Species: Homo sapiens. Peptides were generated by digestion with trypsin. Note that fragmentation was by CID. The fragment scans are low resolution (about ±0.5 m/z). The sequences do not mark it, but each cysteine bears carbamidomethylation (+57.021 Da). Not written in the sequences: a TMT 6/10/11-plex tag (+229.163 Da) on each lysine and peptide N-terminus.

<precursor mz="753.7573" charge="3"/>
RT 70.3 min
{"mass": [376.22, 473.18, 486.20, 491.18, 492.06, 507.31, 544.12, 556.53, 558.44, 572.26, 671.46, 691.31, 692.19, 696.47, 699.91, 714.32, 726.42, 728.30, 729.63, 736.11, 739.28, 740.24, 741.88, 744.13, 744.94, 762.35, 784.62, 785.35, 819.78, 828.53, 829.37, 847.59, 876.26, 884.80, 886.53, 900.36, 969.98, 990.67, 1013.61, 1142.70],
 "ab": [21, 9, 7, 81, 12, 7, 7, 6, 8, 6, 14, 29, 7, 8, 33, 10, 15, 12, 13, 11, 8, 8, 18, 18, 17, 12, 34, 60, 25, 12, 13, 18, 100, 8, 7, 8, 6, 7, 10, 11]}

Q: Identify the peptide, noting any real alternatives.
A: QAEAVTALEQQVASLDK
Match probability: 99%

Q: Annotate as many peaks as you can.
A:
- y1, 376.22
- y2-H2O, 473.18
- y2, 491.18
- y2 13C, 492.06
- b8++, 507.31
- b9++, 572.26
- y10-H2O++, 671.46
- y4, 691.31
- y4 13C, 692.19
- b11++, 699.91
- b5, 728.30
- b12-H2O++, 740.24
- y5, 762.35
- b13++, 785.35
- b14++, 828.53
- b6, 829.37
- b15-H2O++, 876.26
- b15++, 884.80
- b7, 900.36
- b8, 1013.61